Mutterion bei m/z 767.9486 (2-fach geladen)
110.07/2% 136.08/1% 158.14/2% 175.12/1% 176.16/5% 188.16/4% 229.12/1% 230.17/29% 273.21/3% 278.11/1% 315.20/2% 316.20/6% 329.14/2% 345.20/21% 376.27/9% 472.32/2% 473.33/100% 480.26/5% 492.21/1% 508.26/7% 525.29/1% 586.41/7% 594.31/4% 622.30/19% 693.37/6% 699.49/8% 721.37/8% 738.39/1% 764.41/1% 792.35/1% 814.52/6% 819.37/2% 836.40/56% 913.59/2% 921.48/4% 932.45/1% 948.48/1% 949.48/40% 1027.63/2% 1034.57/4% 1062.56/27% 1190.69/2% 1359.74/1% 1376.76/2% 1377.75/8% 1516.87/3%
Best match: [+229.1629]-DYNVDLIPK[+229.1629]
Probability correct: 0.99
Mods: a TMT 6/10/11-plex tag on the N-terminus and a TMT 6/10/11-plex tag on K9
Theoretical neutral mass: 1533.8808 Da
Share of listed intensity explained: 89%
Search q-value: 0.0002
Protein match: Rab GDP dissociation inhibitor (NEMVEDRAFT_v1g194646, A7SXV1)
Position in protein: 71-79
Protein's organism: Nematostella vectensis
Order not fixed by the main ion series: none
Interpreted peaks: 473.33 is y2 | 836.40 is b5 | 949.48 is b6 | 230.17 is cleaved tag | 1062.56 is b7 | 345.20 is b1 | 622.30 is b3 | 376.27 is y1 | 721.37 is b4 | 699.49 is y4 | 508.26 is b2 | 586.41 is y3 | 693.37 is a4 | 814.52 is y5 | 480.26 is a2 | 1034.57 is a7 | 921.48 is a6 | 594.31 is a3 | 329.14 is int NVD | 1190.69 is y8 | 819.37 is b5-NH3 | 1027.63 is y7 | 913.59 is y6 | 136.08 is imm(Y) | 278.11 is int YN | 932.45 is b6-NH3 | 492.21 is int YNVD | 229.12 is int DL

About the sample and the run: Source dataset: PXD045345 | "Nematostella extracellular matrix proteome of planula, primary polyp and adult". Biological source: Nematostella vectensis. Sample details: material: decellularized mesoglea (extracellular matrix). Digestion protease: trypsin. Tandem mass spectra were obtained on Q Exactive.